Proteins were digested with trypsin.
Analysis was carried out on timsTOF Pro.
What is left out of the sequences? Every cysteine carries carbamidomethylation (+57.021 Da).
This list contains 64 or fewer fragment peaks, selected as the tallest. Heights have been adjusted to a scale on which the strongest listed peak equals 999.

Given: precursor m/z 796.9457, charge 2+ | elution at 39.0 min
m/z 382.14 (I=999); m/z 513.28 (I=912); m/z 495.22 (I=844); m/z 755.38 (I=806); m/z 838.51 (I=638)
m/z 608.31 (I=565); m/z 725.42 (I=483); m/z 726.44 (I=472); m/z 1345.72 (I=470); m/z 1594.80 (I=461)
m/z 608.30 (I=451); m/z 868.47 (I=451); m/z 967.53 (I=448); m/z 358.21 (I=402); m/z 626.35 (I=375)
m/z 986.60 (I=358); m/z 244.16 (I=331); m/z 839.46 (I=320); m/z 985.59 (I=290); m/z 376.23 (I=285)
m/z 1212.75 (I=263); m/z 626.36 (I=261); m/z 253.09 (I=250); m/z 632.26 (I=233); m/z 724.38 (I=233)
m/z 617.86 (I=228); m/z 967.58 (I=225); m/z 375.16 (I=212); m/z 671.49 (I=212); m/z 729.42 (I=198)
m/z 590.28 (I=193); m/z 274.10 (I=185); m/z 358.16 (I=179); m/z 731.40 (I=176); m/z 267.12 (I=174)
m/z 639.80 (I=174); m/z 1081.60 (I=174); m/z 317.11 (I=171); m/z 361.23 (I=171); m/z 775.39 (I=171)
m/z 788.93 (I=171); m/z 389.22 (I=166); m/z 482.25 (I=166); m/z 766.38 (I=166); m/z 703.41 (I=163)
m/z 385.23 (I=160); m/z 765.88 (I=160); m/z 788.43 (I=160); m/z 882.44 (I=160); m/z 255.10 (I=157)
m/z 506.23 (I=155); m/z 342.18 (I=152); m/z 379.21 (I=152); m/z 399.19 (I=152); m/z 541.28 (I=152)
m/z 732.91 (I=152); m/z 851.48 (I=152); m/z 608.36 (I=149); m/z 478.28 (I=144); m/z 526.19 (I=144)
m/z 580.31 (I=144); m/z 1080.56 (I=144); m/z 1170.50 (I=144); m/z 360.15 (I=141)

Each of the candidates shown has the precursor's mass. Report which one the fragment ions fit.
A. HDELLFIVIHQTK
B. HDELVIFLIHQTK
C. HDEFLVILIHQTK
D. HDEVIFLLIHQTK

A
How many b and y ions does each candidate match? 13 for A, 8 for B, 7 for C and 7 for D.

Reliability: secure, 99%
What each peak is:
ion	m/z
b(2)	253.09
int. DEL	358.16
y(3)-H2O	358.21
y(3)	376.23
int. IHQ	379.21
b(3)	382.14
int. VIHQ	478.28
b(4)	495.22
y(4)	513.28
a(5)	580.31
b(5)	608.30
y(5)-H2O	608.36
y(5)	626.36
b(6)	755.38
precursor-NH3^2	788.43
precursor-NH3^2 13C	788.93
y(7)	838.51
b(7)	868.47
b(8)	967.53
y(8)-H2O	967.58
y(8)	985.59
b(11)	1345.72